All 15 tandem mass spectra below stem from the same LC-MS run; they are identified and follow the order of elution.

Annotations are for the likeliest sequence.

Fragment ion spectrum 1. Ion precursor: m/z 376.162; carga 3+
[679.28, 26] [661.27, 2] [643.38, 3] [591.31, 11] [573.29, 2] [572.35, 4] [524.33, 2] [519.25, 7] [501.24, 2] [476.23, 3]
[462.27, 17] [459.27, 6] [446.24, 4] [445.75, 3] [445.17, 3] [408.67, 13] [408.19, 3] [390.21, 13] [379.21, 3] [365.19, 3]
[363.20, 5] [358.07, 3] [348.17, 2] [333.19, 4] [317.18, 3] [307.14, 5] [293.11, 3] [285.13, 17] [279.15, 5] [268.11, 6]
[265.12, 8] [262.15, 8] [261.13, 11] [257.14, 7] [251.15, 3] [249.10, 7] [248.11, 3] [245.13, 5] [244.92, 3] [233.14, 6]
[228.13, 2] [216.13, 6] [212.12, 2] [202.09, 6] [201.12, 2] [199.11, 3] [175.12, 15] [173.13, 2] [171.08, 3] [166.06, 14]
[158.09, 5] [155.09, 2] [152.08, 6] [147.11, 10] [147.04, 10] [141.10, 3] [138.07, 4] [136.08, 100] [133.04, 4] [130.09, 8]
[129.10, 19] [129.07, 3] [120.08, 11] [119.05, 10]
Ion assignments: {"175.12": "y1", "262.15": "y2", "333.19": "y3", "390.21": "y4", "519.25": "y5", "679.28": "y6", "408.67": "y7^2", "158.09": "y1-NH3", "245.13": "y2-NH3", "501.24": "y5-H2O", "661.27": "y6-H2O", "129.07": "int. GA", "257.14": "int. FH-CO", "285.13": "int. FH", "445.17": "int. FHC[Carbamidomethyl]", "120.08": "immonium F", "133.04": "immonium C(cam)", "136.08": "immonium Y"}
Peptide call: YFHC[Carbamidomethyl]EGASR - 0.99
Elemental formula: C48H67N15O15S | Backbone bonds with an ion: 7 of 8 | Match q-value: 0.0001 | Taxon: Bombyx mori | Stretches of unproven order: Y1-F2

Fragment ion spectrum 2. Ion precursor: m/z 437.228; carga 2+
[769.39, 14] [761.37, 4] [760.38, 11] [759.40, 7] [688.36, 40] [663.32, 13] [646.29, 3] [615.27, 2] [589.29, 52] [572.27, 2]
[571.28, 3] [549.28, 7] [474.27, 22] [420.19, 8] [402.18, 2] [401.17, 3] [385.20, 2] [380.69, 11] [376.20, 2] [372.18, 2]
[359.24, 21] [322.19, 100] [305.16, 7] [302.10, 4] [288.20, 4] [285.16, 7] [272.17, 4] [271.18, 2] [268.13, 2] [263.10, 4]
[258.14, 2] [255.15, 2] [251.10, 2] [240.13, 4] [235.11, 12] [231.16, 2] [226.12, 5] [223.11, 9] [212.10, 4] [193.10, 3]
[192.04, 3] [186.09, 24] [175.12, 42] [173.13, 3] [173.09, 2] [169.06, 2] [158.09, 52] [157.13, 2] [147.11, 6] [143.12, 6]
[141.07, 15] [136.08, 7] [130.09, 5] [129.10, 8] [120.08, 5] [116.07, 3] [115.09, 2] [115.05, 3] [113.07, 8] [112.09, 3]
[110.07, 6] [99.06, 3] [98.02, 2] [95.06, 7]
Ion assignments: {"175.12": "y1", "288.20": "y2", "359.24": "y3", "474.27": "y4", "589.29": "y5", "688.36": "y6", "759.40": "y7", "186.09": "b2", "285.16": "b3", "271.18": "y2-NH3", "571.28": "y5-H2O", "572.27": "y5-NH3", "169.06": "b2-NH3", "268.13": "b3-NH3", "158.09": "a2", "302.10": "int. DDA", "401.17": "int. AVDD", "112.09": "immonium R-NH3"}
Peptide call: NAVDDAIR - 0.90
Elemental formula: C35H60N12O14 | Backbone bonds with an ion: 7 of 7 | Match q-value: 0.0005 | Taxon: Bombyx mori | Stretches of unproven order: none

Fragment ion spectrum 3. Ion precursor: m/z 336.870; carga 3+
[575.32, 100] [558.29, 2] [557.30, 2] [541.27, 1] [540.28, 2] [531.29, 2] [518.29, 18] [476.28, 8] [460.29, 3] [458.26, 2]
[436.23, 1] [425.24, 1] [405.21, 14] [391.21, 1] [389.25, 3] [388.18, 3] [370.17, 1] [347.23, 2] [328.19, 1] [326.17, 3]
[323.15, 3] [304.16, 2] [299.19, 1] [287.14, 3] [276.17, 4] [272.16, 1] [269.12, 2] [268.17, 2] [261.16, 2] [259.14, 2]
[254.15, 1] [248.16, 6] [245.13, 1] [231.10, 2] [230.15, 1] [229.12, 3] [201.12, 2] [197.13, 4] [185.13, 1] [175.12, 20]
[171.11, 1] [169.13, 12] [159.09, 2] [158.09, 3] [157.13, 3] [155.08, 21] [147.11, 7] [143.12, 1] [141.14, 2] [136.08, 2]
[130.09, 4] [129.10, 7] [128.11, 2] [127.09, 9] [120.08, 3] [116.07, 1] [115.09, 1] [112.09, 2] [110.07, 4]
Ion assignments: {"175.12": "y1", "276.17": "y2", "389.25": "y3", "460.29": "y4", "323.15": "b3", "436.23": "b4", "259.14": "y2-NH3", "158.09": "a2", "110.07": "immonium H", "112.09": "immonium R-NH3"}
Peptide call: ANHLLAITR - 0.90
Elemental formula: C44H77N15O12 | Backbone bonds with an ion: 6 of 8 | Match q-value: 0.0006 | Stretches of unproven order: A1-H3

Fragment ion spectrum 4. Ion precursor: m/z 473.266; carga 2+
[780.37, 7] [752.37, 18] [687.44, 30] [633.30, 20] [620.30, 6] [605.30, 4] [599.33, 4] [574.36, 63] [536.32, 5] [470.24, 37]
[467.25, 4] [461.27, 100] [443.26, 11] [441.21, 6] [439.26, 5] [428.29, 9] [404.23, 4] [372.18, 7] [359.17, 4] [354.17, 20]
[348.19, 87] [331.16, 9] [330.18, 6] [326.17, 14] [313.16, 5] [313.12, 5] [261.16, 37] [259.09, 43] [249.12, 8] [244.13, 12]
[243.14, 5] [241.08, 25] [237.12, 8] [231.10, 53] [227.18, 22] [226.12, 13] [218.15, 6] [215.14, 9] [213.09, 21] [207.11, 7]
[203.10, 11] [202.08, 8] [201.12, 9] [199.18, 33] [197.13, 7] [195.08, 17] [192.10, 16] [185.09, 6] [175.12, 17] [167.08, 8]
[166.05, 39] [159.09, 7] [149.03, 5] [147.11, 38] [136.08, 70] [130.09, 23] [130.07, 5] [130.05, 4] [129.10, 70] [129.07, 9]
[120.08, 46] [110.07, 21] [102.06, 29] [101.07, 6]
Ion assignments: {"147.11": "y1", "261.16": "y2", "348.19": "y3", "461.27": "y4", "574.36": "y5", "687.44": "y6", "259.09": "b2", "372.18": "b3", "129.10": "y1-H2O", "130.09": "y1-NH3", "244.13": "y2-NH3", "330.18": "y3-H2O", "331.16": "y3-NH3", "443.26": "y4-H2O", "241.08": "b2-H2O", "354.17": "b3-H2O", "467.25": "b4-H2O", "102.06": "a1", "231.10": "a2", "199.18": "int. II-CO", "201.12": "int. LS", "202.08": "int. SN", "227.18": "int. II"}
Peptide call: EEIILSNK - 0.99
Elemental formula: C41H72N10O15 | Backbone bonds with an ion: 6 of 7 | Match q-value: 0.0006 | Stretches of unproven order: none

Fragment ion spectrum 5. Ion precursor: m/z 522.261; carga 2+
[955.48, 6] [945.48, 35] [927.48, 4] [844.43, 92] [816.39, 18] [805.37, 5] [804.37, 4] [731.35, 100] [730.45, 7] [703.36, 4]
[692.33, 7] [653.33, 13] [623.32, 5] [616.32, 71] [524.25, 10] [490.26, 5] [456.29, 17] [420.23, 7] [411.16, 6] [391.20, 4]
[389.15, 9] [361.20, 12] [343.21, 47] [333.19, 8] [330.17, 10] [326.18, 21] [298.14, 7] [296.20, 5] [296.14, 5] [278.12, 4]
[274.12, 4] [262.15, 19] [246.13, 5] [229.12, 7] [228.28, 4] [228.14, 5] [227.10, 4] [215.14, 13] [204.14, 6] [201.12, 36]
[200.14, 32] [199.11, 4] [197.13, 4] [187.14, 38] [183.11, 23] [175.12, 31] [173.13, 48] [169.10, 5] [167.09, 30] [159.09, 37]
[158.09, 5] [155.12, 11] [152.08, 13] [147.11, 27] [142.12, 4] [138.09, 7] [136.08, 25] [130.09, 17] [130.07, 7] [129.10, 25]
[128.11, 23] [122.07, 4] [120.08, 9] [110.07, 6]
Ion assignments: {"175.12": "y1", "262.15": "y2", "490.26": "y4", "653.33": "y5", "816.39": "y6", "228.14": "b2", "391.20": "b3", "158.09": "y1-NH3", "200.14": "a2", "136.08": "immonium Y"}
Peptide call: NLYYIDSR - 0.90
Elemental formula: C47H70N12O15 | Backbone bonds with an ion: 5 of 7 | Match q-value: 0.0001 | Stretches of unproven order: N1-L2, I5-D6

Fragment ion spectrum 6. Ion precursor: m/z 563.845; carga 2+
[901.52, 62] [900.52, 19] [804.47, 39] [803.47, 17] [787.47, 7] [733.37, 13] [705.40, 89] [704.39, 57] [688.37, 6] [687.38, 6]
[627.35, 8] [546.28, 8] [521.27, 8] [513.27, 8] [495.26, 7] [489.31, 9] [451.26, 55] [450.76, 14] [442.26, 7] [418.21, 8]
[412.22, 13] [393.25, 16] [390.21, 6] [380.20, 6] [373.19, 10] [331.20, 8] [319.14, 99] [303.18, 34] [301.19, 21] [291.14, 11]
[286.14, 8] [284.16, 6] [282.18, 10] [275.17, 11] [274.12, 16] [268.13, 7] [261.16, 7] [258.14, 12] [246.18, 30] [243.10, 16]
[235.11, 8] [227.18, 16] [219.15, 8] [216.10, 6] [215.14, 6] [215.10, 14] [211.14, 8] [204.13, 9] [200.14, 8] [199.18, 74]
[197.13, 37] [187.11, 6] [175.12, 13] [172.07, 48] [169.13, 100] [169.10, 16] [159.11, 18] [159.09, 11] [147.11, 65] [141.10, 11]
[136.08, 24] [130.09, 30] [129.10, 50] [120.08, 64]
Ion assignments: {"147.11": "y1", "275.17": "y2", "489.31": "y4", "704.39": "y6", "803.47": "y7", "900.52": "y8", "450.76": "y8^2", "227.18": "b2", "129.10": "y1-H2O", "130.09": "y1-NH3", "258.14": "y2-NH3", "199.18": "a2", "284.16": "int. PVS", "412.22": "int. PVSQ", "513.27": "int. PVSQT"}
Peptide call: LLPVSQTLQK - 0.99
Elemental formula: C51H91N13O15 | Backbone bonds with an ion: 6 of 9 | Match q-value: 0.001 | Stretches of unproven order: S5-Q6, T7-L8

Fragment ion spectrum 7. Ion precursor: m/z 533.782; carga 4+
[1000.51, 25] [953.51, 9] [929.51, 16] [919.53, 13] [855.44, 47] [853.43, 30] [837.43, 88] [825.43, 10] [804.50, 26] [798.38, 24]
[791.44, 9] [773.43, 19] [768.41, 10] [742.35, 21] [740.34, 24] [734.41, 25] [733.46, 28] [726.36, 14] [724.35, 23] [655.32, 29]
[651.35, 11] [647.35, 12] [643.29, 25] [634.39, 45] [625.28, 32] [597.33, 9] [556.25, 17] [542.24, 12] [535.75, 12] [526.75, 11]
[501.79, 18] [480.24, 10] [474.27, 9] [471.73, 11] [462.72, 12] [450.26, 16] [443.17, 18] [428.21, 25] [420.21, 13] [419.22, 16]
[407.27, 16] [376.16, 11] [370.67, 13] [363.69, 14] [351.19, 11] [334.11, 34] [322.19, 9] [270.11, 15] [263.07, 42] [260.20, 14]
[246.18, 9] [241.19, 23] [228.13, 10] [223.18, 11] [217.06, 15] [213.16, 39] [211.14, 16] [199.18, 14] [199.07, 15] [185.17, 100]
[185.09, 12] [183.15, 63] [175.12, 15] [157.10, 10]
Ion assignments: {"246.18": "y2", "351.19": "b3", "450.26": "b4", "597.33": "b5", "726.36": "b6", "363.69": "b6^2", "428.21": "b7^2", "471.73": "b8^2", "535.75": "b9^2", "462.72": "b8-H2O^2", "526.75": "b9-H2O^2"}
Peptide call: RGHVFEESQVAGTPMFIVK - 0.90
Elemental formula: C96H150N26O27S | Backbone bonds with an ion: 8 of 18 | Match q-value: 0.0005 | Stretches of unproven order: R1-H3, V10-I17, V18-K19

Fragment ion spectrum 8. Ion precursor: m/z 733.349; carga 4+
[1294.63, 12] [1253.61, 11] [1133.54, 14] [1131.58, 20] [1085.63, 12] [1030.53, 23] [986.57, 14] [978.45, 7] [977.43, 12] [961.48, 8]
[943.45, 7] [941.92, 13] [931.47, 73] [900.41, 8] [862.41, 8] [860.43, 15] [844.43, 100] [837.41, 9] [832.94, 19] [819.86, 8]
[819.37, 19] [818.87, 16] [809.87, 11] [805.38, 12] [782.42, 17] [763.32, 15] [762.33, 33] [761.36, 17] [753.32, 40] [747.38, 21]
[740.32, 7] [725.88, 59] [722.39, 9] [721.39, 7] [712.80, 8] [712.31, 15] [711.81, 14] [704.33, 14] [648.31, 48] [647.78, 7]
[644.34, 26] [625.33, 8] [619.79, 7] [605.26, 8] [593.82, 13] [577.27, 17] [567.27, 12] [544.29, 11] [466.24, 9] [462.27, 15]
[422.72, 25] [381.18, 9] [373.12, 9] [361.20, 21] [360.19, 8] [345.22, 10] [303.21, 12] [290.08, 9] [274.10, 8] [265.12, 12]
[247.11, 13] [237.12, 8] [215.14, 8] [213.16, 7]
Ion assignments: {"544.29": "y9^2", "593.82": "y10^2", "644.34": "y11^2", "725.88": "y12^2", "782.42": "y13^2", "832.94": "y14^2", "605.26": "b5", "704.33": "b6", "805.38": "b7", "862.41": "b8", "977.43": "b9"}
Peptide call: KMETDVTGDC[Carbamidomethyl]ETLYTVSPVASEWRR - 0.90
Elemental formula: C124H196N34O44S2 | Backbone bonds with an ion: 11 of 24 | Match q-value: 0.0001 | Stretches of unproven order: K1-D5, C10-E11, S17-R25

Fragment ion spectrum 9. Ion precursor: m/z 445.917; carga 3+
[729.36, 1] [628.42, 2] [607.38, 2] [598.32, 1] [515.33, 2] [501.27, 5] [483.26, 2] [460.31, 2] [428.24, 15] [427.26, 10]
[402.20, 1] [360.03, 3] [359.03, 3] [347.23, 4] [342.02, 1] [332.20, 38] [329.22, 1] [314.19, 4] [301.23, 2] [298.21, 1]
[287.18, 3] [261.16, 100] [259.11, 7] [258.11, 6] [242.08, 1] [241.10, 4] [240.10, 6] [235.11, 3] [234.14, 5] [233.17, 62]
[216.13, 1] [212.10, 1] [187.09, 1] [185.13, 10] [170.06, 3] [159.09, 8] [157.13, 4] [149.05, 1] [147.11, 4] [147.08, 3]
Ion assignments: {"147.11": "y1", "234.14": "y2", "347.23": "y3", "460.31": "y4", "607.38": "y5", "402.20": "b4", "501.27": "b5", "598.32": "b6", "729.36": "b7", "216.13": "y2-H2O", "329.22": "y3-H2O", "483.26": "b5-H2O"}
Peptide call: DGTKVPMFIISK - 0.90
Elemental formula: C61H102N14O17S | Backbone bonds with an ion: 8 of 11 | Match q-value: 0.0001 | Stretches of unproven order: D1-K4

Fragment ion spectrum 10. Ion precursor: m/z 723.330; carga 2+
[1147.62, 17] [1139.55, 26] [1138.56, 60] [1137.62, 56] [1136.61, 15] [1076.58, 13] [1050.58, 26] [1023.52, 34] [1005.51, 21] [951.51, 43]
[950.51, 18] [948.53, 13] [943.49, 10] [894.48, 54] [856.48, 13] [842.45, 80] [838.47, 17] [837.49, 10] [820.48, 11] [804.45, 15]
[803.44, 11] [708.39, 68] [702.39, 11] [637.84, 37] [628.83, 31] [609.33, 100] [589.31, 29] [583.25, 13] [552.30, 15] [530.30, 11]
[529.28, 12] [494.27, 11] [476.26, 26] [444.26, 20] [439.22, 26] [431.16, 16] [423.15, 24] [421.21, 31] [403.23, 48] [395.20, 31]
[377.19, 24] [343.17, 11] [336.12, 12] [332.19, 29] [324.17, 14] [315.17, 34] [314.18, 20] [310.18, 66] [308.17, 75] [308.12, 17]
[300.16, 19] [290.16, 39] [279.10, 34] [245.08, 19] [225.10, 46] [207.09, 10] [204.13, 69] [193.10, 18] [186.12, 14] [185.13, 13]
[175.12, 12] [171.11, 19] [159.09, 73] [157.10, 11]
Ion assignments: {"310.18": "y2", "439.22": "y3", "552.30": "y4", "609.33": "y5", "708.39": "y6", "894.48": "y7", "1023.52": "y8", "308.12": "b3", "423.15": "b4", "421.21": "y3-H2O", "1005.51": "y8-H2O", "300.16": "int. GLE", "336.12": "int. GYD", "431.16": "int. DEW", "159.09": "immonium W"}
Peptide call: SGYDEWVGLEYK - 0.99
Elemental formula: C67H92N14O22 | Backbone bonds with an ion: 8 of 11 | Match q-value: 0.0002 | Stretches of unproven order: S1-Y3, Y11-K12
Probable co-eluting peptide: AVHSVFTLWAQGK (2+), giving b2 171.11, y2 204.13, b3 308.17, y3 332.19, b4 395.20, y4 403.23, b5 494.27, y5 589.31, y6 702.39, y7 803.44, y8 950.51, y10 1136.61

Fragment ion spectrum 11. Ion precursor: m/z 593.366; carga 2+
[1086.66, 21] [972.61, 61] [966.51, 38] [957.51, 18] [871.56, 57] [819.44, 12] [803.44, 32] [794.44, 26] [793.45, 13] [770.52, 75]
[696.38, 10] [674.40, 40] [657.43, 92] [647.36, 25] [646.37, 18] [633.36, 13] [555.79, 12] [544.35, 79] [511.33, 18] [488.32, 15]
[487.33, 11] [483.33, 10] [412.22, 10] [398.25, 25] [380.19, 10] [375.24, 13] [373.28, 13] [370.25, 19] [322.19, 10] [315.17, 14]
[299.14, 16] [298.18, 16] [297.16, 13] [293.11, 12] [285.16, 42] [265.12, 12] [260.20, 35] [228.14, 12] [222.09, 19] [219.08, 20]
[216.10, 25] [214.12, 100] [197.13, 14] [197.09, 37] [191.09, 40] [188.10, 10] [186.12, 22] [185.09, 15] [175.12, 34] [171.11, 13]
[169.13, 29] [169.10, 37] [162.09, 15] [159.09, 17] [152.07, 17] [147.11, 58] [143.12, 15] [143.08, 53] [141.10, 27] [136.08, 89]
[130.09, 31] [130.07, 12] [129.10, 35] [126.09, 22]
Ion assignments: {"147.11": "y1", "260.20": "y2", "373.28": "y3", "487.33": "y4", "544.35": "y5", "657.43": "y6", "770.52": "y7", "871.56": "y8", "972.61": "y9", "1086.66": "y10", "214.12": "b2", "315.17": "b3", "129.10": "y1-H2O", "130.09": "y1-NH3", "197.09": "b2-NH3", "297.16": "b3-H2O", "186.12": "a2", "143.12": "int. LG-CO", "171.11": "int. LG", "188.10": "int. NT-CO", "216.10": "int. NT", "228.14": "int. NI", "285.16": "int. LGN"}
Peptide call: VNTTLLGNIIK - 0.99
Elemental formula: C53H96N14O16 | Backbone bonds with an ion: 10 of 10 | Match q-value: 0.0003 | Taxon: Bombyx mori | Stretches of unproven order: none
Probable co-eluting peptide: SMYEWLTVR (2+), giving y1 175.12, b2 219.08, y3 375.24, y4 488.32, y5 674.40, y6 803.44, y7 966.51

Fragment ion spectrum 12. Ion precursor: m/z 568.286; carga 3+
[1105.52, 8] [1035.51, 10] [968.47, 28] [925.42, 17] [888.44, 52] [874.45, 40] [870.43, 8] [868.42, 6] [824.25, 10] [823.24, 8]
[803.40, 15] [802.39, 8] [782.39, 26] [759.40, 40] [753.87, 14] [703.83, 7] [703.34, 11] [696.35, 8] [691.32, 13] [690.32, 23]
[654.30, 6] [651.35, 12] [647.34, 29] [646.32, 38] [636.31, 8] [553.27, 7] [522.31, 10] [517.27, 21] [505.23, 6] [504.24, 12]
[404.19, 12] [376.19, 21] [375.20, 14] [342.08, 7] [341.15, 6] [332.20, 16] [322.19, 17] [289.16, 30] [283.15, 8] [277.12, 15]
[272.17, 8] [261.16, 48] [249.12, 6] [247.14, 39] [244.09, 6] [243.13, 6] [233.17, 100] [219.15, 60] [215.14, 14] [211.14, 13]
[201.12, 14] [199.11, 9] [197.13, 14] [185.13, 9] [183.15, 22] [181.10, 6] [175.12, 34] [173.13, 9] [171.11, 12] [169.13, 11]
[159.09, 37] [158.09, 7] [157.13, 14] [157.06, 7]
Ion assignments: {"175.12": "y1", "522.31": "y4", "651.35": "y5", "782.39": "y6", "968.47": "y7", "1105.52": "y8", "553.27": "y8^2", "703.34": "y11^2", "753.87": "y12^2", "802.39": "y13^2", "197.13": "b2", "158.09": "y1-NH3", "169.13": "a2", "159.09": "immonium W"}
Peptide call: VPTVNSHWMESFIR - 0.98
Elemental formula: C77H115N21O21S | Backbone bonds with an ion: 9 of 13 | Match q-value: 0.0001 | Stretches of unproven order: V4-S6, S11-I13
Probable co-eluting peptide: VFEIEIDGGR (2+), giving b2 247.14, y3 289.16, b3 376.19, y4 404.19, y5 517.27, y6 646.32, y7 759.40, y8 888.44, y9 1035.51

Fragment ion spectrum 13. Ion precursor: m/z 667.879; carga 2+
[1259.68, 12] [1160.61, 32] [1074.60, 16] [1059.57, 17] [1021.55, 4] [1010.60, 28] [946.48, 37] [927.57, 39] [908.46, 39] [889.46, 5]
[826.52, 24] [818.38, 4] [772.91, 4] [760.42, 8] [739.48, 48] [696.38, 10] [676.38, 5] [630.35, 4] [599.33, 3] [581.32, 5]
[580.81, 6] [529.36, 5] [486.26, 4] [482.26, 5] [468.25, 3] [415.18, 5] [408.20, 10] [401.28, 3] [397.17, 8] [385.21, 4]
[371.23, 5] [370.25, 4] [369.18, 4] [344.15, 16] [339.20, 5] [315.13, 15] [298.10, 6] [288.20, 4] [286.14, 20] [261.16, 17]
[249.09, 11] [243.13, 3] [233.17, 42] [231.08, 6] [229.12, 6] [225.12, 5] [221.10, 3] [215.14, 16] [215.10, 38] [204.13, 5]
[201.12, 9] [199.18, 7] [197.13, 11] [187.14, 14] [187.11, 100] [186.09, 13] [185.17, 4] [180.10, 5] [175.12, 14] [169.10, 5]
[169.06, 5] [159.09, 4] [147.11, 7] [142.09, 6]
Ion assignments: {"175.12": "y1", "288.20": "y2", "401.28": "y3", "739.48": "y6", "370.25": "y6^2", "826.52": "y7", "927.57": "y8", "1074.60": "y9", "261.16": "b2", "408.20": "b3", "1010.60": "y9-CH4SO", "233.17": "a2", "286.14": "int. TSP", "339.20": "int. PIQ"}
Peptide call: FIM[Oxidation]TSPIQILR - 0.99
Elemental formula: C61H103N15O16S | Backbone bonds with an ion: 7 of 10 | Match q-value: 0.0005 | Stretches of unproven order: F1-I2, P6-Q8
Probable co-eluting peptide: DVEIGDIVTIGEC[Carbamidomethyl]RPLSK (3+), giving y1 147.11, b2 215.10, b3 344.15, y6 760.42, y7 889.46, y8 946.48, y9 1059.57, y10 1160.61, y11 1259.68

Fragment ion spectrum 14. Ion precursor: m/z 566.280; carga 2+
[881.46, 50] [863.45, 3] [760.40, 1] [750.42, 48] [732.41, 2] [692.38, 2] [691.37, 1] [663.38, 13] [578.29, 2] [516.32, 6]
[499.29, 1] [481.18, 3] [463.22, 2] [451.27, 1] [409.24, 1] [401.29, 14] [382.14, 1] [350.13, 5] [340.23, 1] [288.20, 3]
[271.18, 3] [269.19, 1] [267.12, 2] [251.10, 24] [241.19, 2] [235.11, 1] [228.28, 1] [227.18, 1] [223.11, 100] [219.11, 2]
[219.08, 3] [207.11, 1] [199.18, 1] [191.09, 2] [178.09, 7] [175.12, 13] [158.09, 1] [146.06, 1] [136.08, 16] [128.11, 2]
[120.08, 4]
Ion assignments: {"175.12": "y1", "288.20": "y2", "401.29": "y3", "516.32": "y4", "663.38": "y5", "750.42": "y6", "881.46": "y7", "251.10": "b2", "382.14": "b3", "158.09": "y1-NH3", "271.18": "y2-NH3", "499.29": "y4-NH3", "732.41": "y6-H2O", "863.45": "y7-H2O", "223.11": "a2", "191.09": "int. MS-CO", "199.18": "int. IL-CO", "207.11": "int. SF-CO", "219.08": "int. MS", "227.18": "int. IL", "235.11": "int. SF", "350.13": "int. SFD", "463.22": "int. SFDI", "481.18": "int. MSFD", "120.08": "immonium F", "136.08": "immonium Y"}
Peptide call: SYMSFDILR - 0.99
Elemental formula: C51H78N12O15S | Backbone bonds with an ion: 7 of 8 | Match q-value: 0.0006 | Taxon: Bombyx mori | Stretches of unproven order: S1-Y2

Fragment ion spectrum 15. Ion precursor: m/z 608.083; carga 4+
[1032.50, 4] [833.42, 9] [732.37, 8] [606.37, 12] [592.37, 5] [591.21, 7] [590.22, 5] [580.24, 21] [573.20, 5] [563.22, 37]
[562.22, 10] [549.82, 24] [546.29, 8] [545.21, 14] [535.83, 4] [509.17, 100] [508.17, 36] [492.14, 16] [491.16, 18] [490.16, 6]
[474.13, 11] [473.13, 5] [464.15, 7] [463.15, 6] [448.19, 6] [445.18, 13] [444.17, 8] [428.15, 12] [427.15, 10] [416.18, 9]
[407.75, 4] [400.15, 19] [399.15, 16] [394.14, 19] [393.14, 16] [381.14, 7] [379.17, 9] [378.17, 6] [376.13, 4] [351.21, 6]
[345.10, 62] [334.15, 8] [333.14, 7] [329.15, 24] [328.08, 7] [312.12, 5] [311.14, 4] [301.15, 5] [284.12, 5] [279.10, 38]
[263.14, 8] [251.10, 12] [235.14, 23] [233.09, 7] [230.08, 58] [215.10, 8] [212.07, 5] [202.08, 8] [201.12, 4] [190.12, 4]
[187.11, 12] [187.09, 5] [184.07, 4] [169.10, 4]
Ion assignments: {"546.29": "y5", "732.37": "y6", "833.42": "y7", "1032.50": "y9", "351.21": "b7^2", "407.75": "b8^2", "549.82": "b11^2", "606.37": "b12^2", "169.10": "b2-NH3", "190.12": "b4-NH3^2"}
Peptide call: KGPIPAHLLGNIWAQTWGNVEK - 0.90
Elemental formula: C113H173N31O29 | Backbone bonds with an ion: 8 of 21 | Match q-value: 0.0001 | Taxon: Bombyx mori | Stretches of unproven order: K1-H7, L9-N11, A14-Q15, G18-K22

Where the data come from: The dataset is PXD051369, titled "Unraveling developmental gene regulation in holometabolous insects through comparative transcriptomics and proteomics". The analysed material came from Bombyx mori. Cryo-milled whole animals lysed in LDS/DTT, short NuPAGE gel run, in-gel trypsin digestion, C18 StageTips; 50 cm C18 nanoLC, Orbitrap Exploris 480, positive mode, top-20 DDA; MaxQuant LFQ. Recorded for this sample: material: whole animal; time: egg, freshly laid (white); stage: egg. Peptides were generated by digestion with trypsin. The spectra come from Orbitrap Exploris 480, and fragmentation was by HCD.